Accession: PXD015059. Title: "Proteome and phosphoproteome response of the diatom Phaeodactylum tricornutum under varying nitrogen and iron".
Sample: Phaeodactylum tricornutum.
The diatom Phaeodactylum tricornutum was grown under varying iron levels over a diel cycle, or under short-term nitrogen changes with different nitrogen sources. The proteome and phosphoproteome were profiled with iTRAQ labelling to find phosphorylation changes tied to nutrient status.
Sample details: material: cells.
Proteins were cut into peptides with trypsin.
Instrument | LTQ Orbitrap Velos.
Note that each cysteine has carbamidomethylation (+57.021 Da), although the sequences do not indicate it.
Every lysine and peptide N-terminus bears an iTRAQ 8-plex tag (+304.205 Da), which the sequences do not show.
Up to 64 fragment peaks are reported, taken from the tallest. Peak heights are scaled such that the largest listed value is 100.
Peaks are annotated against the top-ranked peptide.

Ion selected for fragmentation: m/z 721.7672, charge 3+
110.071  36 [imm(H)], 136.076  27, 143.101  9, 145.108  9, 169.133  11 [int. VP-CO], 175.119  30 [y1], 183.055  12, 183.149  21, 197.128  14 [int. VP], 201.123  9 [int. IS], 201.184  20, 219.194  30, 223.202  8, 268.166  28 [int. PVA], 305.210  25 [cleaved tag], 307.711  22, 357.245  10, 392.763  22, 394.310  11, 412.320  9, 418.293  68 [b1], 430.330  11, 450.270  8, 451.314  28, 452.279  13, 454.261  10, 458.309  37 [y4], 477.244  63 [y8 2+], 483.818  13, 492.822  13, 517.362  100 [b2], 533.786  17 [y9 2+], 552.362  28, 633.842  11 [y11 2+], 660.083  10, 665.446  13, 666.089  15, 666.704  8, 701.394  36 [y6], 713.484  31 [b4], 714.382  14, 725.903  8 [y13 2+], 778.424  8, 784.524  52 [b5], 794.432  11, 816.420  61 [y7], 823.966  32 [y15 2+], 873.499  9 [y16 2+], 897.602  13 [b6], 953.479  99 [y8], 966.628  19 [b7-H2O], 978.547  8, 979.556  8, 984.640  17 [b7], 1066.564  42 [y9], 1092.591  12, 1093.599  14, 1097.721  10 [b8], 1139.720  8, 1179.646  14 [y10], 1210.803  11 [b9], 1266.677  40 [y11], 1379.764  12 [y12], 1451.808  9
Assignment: IVPVAISLLHDQDALVR - near certain, 99%
PTMs: only the fixed ones
Elemental formula: C91[13C]7H167N26[15N]O27
Calculated monoisotopic mass: 2162.2730 Da
Precursor error: +3.1 ppm
Matched intensity: 67%
Organism: Phaeodactylum tricornutum
Neutral mass: 2162.280 Da